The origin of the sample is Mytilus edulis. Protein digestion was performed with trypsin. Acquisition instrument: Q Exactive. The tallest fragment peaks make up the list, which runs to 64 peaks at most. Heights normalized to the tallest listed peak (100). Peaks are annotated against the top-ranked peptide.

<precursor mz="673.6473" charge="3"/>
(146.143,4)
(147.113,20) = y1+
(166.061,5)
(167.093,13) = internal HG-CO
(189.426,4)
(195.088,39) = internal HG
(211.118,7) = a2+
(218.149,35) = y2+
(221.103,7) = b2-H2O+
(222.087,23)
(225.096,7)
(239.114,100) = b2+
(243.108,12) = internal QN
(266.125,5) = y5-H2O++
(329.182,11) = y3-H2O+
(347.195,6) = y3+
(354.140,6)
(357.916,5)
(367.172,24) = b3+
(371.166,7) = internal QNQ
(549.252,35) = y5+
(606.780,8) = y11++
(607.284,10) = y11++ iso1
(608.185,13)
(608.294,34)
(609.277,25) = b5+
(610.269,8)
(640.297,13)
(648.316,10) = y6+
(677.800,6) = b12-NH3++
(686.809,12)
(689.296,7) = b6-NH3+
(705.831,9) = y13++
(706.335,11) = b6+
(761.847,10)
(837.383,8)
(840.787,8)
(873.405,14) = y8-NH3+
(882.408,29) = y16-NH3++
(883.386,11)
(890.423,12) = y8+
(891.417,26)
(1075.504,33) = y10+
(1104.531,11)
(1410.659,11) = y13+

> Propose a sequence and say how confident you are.
1. THQNQPTHGQNQVSDEAK (almost certain, 99%)